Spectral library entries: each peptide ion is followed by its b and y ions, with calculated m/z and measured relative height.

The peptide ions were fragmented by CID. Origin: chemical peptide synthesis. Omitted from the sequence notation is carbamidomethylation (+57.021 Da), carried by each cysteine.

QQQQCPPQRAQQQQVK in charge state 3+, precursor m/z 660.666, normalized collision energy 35
246.181   3% "y2"
257.124   11% "b2"
374.240   2% "y3"
379.711   1% "y6++"
385.183   5% "b3"
415.230   1% "y7++"
493.281   16% "y8++"
502.298   3% "y4"
513.242   17% "b4"
576.272   3% "b9++"
605.836   25% "y10++"
630.357   15% "y5"
673.272   1% "b5"
675.820   1% "b11++"
734.378   100% "y12++"
758.416   6% "y6"
770.325   1% "b6"
798.407   30% "y13++"
803.879   2% "b13++"
829.453   7% "y7"
862.436   49% "y14++"
867.908   2% "b14++"
917.442   5% "b15++"
926.466   3% "y15++"
985.554   1% "y8"
995.436   1% "b8"
1113.612   1% "y9"
1151.537   1% "b9"
1210.665   1% "y10"
1222.575   1% "b10"
1307.718   1% "y11"

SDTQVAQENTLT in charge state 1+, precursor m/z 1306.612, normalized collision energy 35
432.173   1% "b4"
448.240   1% "y4"
531.241   4% "b5"
577.283   1% "y5"
602.278   3% "b6"
705.341   6% "y6"
730.337   10% "b7"
776.378   6% "y7"
859.379   22% "b8"
875.447   3% "y8"
973.422   10% "b9"
1003.505   2% "y9"
1074.470   27% "b10"
1104.553   2% "y10"
1187.554   100% "b11"
1219.580   1% "y11"

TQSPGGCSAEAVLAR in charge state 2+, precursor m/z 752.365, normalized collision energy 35
230.114   6% "b2"
246.156   2% "y2"
317.146   8% "b3"
359.240   10% "y3"
365.216   1% "y7++"
414.198   1% "b4"
458.309   4% "y4"
471.220   1% "b5"
488.748   1% "y9++"
517.258   1% "y10++"
528.241   1% "b6"
529.346   6% "y5"
545.769   1% "y11++"
594.296   90% "y12++"
637.812   100% "y13++"
658.388   5% "y6"
688.272   2% "b7"
701.841   1% "y14++"
729.425   5% "y7"
775.304   1% "b8"
816.457   9% "y8"
846.341   1% "b9"
975.384   2% "b10"
976.488   6% "y9"
1033.510   6% "y10"
1046.421   2% "b11"
1090.531   6% "y11"
1145.489   7% "b12"
1187.584   50% "y12"
1258.573   2% "b13"
1274.616   28% "y13"
1329.610   2% "b14"
1402.674   1% "y14"

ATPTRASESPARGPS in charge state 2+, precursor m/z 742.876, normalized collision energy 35
260.124   4% "y3"
270.145   1% "b3"
407.706   1% "b8++"
416.225   3% "y4"
487.262   2% "y5"
499.749   1% "b10++"
527.294   12% "b5"
557.784   3% "y11++"
584.315   26% "y6"
598.331   4% "b6"
608.307   3% "y12++"
613.318   81% "b12++"
641.829   22% "b13++"
656.834   29% "y13++"
671.347   100% "y7"
685.363   14% "b7"
690.355   33% "b14++"
707.358   8% "y14++"
800.390   11% "y8"
814.405   83% "b8"
887.422   21% "y9"
901.437   16% "b9"
958.459   31% "y10"
998.490   1% "b10"
1069.527   10% "b11"
1312.660   1% "y13"

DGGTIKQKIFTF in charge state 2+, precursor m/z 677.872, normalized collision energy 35
230.077   3% "b3"
267.134   24% "y2"
331.125   13% "b4"
392.224   1% "y6++"
414.202   9% "y3"
414.732   9% "b8++"
444.209   8% "b5"
456.271   5% "y7++"
471.274   9% "b9++"
512.813   6% "y8++"
527.286   5% "y4"
544.809   28% "b10++"
563.337   9% "y9++"
572.304   14% "b6"
591.848   9% "y10++"
595.332   19% "b11++"
620.358   100% "y11++"
655.381   20% "y5"
700.362   15% "b7"
783.440   17% "y6"
828.457   21% "b8"
911.535   34% "y7"
941.541   47% "b9"
1024.619   10% "y8"
1088.610   32% "b10"
1125.667   1% "y9"
1182.688   1% "y10"
1189.658   1% "b11"
1239.710   1% "y11"

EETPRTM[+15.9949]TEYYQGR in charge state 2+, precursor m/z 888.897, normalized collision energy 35
259.092   1% "b2"
360.140   2% "b3"
360.199   2% "y3"
431.192   1% "b7++"
457.193   1% "b4"
458.712   1% "y7++"
523.262   4% "y4"
532.229   1% "y8++"
613.294   13% "b5"
627.769   1% "b10++"
660.804   4% "y10++"
686.326   47% "y5"
709.301   19% "b11++"
709.330   19% "y11++"
714.342   2% "b6"
759.854   100% "y12++"
773.330   1% "b12++"
815.368   22% "y6"
824.375   78% "y13++"
861.377   6% "b7"
916.416   8% "y7"
962.425   1% "b8"
1063.451   3% "y8"
1091.467   20% "b9"
1164.499   6% "y9"
1254.531   6% "b10"
1417.594   6% "b11"
1417.653   6% "y11"
1518.701   1% "y12"
1545.653   2% "b12"
1602.674   3% "b13"
1647.743   1% "y13"

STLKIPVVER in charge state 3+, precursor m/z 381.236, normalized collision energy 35
152.584   1% "y2++"
175.119   2% "y1"
189.087   16% "b2"
202.119   10% "y3++"
215.637   1% "b4++"
272.179   1% "b5++"
300.179   35% "y5++"
304.162   19% "y2"
320.705   64% "b6++"
356.721   11% "y6++"
370.239   21% "b7++"
403.230   100% "y3"
419.773   7% "b8++"
420.769   14% "y7++"
430.266   3% "b4"
477.311   92% "y8++"
484.295   1% "b9++"
502.298   9% "y4"
527.835   6% "y9++"
543.350   16% "b5"
599.351   9% "y5"
640.403   5% "b6"
712.435   2% "y6"
739.471   7% "b7"
838.540   1% "b8"

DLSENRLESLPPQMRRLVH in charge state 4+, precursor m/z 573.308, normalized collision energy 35
227.482   1% "y5+++"
229.118   70% "b2"
255.145   1% "y2"
271.162   2% "y6+++"
313.848   2% "y7+++"
316.150   12% "b3"
346.199   1% "y8+++"
358.172   11% "b6++"
368.229   5% "y3"
378.550   26% "y9+++"
406.240   19% "y6++"
414.714   8% "b7++"
416.245   5% "y10+++"
445.193   19% "b4"
445.256   19% "y11+++"
470.269   34% "y7++"
488.270   9% "y12+++"
518.795   6% "y8++"
522.751   23% "b9++"
524.330   4% "y4"
525.964   9% "y13+++"
559.236   28% "b5"
567.322   94% "y9++"
579.293   3% "b10++"
623.864   14% "y10++"
627.820   4% "b11++"
667.380   100% "y11++"
676.346   17% "b12++"
679.362   4% "b17+++"
680.431   2% "y5"
712.385   16% "b18+++"
715.337   13% "b6"
725.732   10% "y18+++"
731.901   76% "y12++"
740.376   4% "b13++"
788.443   16% "y13++"
805.896   2% "b14++"
811.472   4% "y6"
828.421   7% "b7"
866.494   1% "y14++"
923.515   1% "y15++"
939.531   3% "y7"
957.464   4% "b8"
988.036   1% "y16++"
1018.539   1% "b17++"
1036.583   1% "y8"
1044.496   7% "b9"
1133.636   1% "y9"
1157.580   2% "b10"
1254.632   1% "b11"
1333.752   1% "y11"